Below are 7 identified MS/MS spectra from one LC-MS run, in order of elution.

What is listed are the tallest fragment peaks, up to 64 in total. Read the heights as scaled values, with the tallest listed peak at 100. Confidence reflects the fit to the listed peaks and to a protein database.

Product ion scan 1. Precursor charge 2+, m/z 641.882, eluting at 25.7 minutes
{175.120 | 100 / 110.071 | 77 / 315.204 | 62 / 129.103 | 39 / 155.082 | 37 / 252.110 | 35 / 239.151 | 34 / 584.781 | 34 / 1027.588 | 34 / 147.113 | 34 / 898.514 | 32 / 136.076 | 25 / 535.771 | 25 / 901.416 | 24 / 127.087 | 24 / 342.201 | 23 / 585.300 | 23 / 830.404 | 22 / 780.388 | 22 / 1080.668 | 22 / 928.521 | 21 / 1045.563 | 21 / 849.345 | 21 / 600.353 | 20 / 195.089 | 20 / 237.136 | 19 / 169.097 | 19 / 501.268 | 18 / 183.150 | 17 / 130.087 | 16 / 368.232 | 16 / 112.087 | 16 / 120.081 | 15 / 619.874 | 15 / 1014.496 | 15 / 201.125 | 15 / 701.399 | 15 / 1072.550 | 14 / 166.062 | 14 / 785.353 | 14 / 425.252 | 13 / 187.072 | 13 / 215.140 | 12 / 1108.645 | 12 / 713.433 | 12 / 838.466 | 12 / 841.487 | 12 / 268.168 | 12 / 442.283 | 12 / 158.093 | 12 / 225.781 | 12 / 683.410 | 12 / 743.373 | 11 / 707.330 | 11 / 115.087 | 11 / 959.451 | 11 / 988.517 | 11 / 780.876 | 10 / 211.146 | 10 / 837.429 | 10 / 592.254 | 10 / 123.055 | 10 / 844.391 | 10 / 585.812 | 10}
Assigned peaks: 175.120 = y1 +R, 442.283 = y4 +GPL, 600.353 = y6 +SA, 713.433 = y7 +I, 928.521 = y9 +NT, 1027.588 = y10 +V, 683.410 = b6, 841.487 = b8 +SA, 898.514 = b9 +G, 1108.645 = b11 +PL, 158.093 = y1-17, 368.232 = y3-17, 425.252 = y4-17, 239.151 = b2-17, 268.168 = int GPL, 112.087 = imm. R-17
Possible identities:
1. VRVNTISAGPLR [highly likely]

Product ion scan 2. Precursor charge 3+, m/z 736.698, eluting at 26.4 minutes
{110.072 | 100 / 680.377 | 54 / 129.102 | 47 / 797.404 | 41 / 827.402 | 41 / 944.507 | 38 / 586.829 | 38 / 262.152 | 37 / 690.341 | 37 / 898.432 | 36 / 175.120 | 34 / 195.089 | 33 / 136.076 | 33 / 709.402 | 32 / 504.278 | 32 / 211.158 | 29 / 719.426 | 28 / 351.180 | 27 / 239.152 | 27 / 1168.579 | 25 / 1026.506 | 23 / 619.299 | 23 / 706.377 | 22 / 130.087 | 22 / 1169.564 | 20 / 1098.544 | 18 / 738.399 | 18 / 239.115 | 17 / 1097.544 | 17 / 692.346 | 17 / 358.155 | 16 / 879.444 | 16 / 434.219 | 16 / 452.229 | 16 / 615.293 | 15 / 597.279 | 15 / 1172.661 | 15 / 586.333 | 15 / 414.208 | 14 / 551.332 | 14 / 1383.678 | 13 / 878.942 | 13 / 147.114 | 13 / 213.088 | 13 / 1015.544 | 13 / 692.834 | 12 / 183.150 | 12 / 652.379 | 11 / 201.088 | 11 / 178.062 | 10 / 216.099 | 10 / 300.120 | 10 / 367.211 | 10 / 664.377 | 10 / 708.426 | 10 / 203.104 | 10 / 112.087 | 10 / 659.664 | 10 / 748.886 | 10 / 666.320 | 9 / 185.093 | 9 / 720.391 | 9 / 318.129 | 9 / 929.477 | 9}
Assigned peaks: 175.120 = y1 +R, 262.152 = y2 +S, 504.278 = y4 +LE, 619.299 = y5 +D, 690.341 = y6 +A, 827.402 = y7 +H, 414.208 = y7^2, 898.432 = y8 +A, 1026.506 = y9 +Q, 1097.544 = y10 +A, 1168.579 = y11 +A, 1383.678 = y13 +SQ, 692.346 = y13^2, 748.886 = y14^2 +L, 797.404 = y15^2 +P, 878.942 = y16^2 +Y, 929.477 = y17^2 +T, 351.180 = b3 +VNH, 452.229 = b4 +T, 615.293 = b5 +Y, 434.219 = b4-18, 597.279 = b5-18, 216.099 = int SQ, 239.115 = int HT, 110.072 = imm. H, 112.087 = imm. R-17, 136.076 = imm. Y, 879.444 = y16^2 isotope, 1098.544 = y10 isotope
Possible identities:
1. VNHTYPLSQAAQAHADLESR [almost certain]

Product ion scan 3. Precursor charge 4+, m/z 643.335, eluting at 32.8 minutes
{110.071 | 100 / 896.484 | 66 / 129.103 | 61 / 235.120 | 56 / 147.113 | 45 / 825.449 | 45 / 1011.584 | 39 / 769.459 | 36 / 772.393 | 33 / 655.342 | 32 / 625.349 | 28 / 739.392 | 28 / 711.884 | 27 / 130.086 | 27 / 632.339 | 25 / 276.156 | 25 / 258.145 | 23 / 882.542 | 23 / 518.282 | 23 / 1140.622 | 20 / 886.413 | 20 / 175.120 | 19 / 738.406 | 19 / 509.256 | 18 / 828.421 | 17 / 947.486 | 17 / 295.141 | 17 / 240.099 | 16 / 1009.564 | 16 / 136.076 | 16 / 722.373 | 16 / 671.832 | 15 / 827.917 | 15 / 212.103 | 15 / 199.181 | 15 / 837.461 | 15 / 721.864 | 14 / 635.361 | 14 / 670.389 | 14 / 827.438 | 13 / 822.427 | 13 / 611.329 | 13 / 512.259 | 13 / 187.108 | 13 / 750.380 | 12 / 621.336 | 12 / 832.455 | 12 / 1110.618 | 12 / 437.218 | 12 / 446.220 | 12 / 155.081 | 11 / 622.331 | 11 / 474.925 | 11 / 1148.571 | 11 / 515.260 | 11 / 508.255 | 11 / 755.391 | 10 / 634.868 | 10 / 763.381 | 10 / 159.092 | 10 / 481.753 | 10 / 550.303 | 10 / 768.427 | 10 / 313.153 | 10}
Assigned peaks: 147.113 = y1 +K, 276.156 = y2 +E, 518.282 = y4 +EL, 655.342 = y5 +H, 768.427 = y6 +I, 825.449 = y7 +G, 896.484 = y8 +A, 1009.564 = y9 +I, 1110.618 = y10 +T, 711.884 = y14^2, 474.925 = y14^3, 235.120 = b2 +HP, 446.220 = b8^2, 1148.571 = b11 +VAS, 129.103 = y1-18, 130.086 = y1-17, 258.145 = y2-18, 437.218 = b8-18^2, 155.081 = int PG, 212.103 = int PGG, 313.153 = int ASPG, 110.071 = imm. H
Possible identities:
1. HPGQLKDDVASPGGTTIAGIHELEK [almost certain]

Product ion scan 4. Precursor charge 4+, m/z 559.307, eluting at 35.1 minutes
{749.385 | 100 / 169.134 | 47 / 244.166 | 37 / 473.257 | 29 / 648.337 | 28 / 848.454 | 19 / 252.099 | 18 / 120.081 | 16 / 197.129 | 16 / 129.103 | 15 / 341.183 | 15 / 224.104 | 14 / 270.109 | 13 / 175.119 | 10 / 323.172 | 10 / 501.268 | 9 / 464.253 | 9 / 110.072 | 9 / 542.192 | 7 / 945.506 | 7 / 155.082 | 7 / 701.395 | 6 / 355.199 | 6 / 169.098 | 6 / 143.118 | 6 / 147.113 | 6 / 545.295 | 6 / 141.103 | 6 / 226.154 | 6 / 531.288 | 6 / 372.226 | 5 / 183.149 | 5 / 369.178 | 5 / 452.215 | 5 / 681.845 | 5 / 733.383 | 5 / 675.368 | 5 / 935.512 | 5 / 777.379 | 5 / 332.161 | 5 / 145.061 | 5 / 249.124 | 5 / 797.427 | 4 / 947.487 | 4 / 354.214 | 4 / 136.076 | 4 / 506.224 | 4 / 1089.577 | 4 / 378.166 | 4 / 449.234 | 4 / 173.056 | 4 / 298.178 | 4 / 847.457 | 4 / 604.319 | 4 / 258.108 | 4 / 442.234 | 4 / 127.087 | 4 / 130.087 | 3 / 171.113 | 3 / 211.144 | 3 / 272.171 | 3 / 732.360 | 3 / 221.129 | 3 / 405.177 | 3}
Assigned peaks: 175.119 = y1 +R, 531.288 = y4 +QVE, 701.395 = y6 +GI, 935.512 = y8 +PH, 1089.577 = y10 +GP, 545.295 = y10^2, 733.383 = y13^2 +TFQ, 797.427 = y14^2 +K, 675.368 = y18^3, 211.144 = b2 +IP, 183.149 = a2, 110.072 = imm. H, 120.081 = imm. F, 136.076 = imm. Y
Possible identities:
1. IPPAYVKTFQGPPHGIQVER [highly likely]

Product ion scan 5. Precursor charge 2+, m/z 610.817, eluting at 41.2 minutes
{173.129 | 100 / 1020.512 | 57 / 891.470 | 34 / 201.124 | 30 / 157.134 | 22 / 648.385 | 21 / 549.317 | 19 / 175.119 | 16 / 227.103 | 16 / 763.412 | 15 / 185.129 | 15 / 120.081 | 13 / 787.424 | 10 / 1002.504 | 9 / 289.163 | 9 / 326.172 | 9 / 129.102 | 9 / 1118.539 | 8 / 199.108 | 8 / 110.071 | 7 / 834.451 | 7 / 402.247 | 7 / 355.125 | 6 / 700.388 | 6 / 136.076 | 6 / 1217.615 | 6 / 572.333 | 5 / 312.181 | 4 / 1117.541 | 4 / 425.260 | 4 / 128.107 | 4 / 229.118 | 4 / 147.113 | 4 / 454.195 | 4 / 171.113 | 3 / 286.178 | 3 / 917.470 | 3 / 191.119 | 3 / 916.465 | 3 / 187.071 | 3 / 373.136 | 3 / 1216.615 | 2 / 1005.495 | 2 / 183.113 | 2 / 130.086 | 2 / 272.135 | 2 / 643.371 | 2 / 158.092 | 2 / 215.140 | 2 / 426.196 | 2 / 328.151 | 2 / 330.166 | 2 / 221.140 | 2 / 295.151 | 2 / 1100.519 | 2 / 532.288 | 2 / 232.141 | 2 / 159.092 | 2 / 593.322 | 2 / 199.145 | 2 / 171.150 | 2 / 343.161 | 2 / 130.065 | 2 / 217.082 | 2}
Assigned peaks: 175.119 = y1 +R, 232.141 = y2 +G, 289.163 = y3 +G, 402.247 = y4 +L, 549.317 = y5 +F, 648.385 = y6 +V, 763.412 = y7 +D, 834.451 = y8 +A, 891.470 = y9 +G, 1020.512 = y10 +E, 201.124 = b2 +TV, 330.166 = b3 +E, 158.092 = y1-17, 272.135 = y3-17, 532.288 = y5-17, 1002.504 = y10-18, 183.113 = b2-18, 173.129 = a2, 171.113 = int LG, 187.071 = int EG, 229.118 = int VE, 343.161 = int GADV, 373.136 = int EGAD, 120.081 = imm. F
Possible identities:
1. TVEGADVFLGGR [almost certain]
Likely interfering peptide: ALTPEVVNSESGAFLHR (3+), giving 185.129 = b2, 286.178 = b3, 312.181 = y2, 425.260 = y3, 572.333 = y4, 643.371 = y5, 700.388 = y6, 787.424 = y7, 916.465 = y8, 1117.541 = y10, 1216.615 = y11

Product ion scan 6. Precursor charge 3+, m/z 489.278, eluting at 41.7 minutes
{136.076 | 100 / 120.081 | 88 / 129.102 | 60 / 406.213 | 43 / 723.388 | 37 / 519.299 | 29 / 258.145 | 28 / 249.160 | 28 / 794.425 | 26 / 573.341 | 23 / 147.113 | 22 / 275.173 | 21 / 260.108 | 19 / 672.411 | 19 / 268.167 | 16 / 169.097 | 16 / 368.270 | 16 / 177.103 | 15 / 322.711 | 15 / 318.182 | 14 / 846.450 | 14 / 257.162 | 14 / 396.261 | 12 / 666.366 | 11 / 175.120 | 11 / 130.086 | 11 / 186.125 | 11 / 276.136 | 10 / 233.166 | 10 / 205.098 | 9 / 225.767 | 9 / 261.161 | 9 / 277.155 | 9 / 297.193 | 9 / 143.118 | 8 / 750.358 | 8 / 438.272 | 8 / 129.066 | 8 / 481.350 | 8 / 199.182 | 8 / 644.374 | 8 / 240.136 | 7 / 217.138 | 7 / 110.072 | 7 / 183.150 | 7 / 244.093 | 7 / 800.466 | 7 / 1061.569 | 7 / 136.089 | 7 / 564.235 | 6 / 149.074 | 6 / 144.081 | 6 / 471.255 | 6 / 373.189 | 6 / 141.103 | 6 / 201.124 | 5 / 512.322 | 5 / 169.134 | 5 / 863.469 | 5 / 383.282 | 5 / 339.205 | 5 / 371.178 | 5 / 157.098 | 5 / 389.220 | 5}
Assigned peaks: 147.113 = y1 +K, 275.173 = y2 +Q, 406.213 = y3 +M, 519.299 = y4 +L, 666.366 = y5 +F, 723.388 = y6 +G, 794.425 = y7 +A, 277.155 = b2 +YL, 573.341 = b5 +KPA, 672.411 = b6 +V, 800.466 = b8 +AG, 129.102 = y1-18, 130.086 = y1-17, 257.162 = y2-18, 258.145 = y2-17, 249.160 = a2, 129.066 = int AG, 141.103 = int PA-28, 169.097 = int PA, 177.103 = int GF-28, 205.098 = int GF, 233.166 = int FL-28, 260.108 = int MQ, 261.161 = int FL, 268.167 = int PAV, 276.136 = int AGF, 297.193 = int KPA, 318.182 = int GFL, 339.205 = int PAVA, 373.189 = int LMQ, 389.220 = int AGFL, 396.261 = int KPAV, 120.081 = imm. F, 136.076 = imm. Y
Possible identities:
1. YLKPAVAGFLMQK [almost certain]

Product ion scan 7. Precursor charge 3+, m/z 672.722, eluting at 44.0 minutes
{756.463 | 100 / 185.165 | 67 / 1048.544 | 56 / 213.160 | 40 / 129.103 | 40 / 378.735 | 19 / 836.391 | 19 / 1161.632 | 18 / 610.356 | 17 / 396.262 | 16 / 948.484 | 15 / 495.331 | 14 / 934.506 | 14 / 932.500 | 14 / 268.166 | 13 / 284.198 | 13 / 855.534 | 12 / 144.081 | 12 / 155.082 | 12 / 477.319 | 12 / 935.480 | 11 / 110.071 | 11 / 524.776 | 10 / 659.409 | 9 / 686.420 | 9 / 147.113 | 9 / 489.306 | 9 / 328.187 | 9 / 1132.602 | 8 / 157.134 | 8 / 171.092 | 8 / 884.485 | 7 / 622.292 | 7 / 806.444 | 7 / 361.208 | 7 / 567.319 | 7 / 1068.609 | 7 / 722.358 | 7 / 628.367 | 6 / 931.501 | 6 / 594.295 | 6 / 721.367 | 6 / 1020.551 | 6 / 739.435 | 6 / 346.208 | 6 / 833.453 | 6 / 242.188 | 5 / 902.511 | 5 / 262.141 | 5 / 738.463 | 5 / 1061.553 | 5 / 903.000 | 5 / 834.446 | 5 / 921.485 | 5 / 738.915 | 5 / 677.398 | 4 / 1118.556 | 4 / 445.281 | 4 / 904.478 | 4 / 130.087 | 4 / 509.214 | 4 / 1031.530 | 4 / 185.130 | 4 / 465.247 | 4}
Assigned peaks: 147.113 = y1 +K, 262.141 = y2 +D, 361.208 = y3 +V, 489.306 = y4 +K, 659.409 = y6 +GI, 756.463 = y7 +P, 378.735 = y7^2, 855.534 = y8 +V, 738.915 = y13^2, 902.511 = y16^2 +DVL, 213.160 = b2 +IV, 328.187 = b3 +D, 677.398 = b6 +VLH, 806.444 = b7 +E, 934.506 = b8 +Q, 1048.544 = b9 +N, 524.776 = b9^2, 1161.632 = b10 +I, 129.103 = y1-18, 130.087 = y1-17, 739.435 = y7-17, 1031.530 = b9-17, 185.165 = a2, 1020.551 = a9, 155.082 = int PG, 242.188 = int IK, 268.166 = int PGI, 396.262 = int PGIK, 465.247 = int DVLH, 495.331 = int PGIKV, 509.214 = int HEQN, 610.356 = int PGIKVD, 110.071 = imm. H
Possible identities:
1. IVDVLHEQNIVPGIKVDK [almost certain]

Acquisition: The proteins underwent trypsin digestion. Fragmentation type: HCD.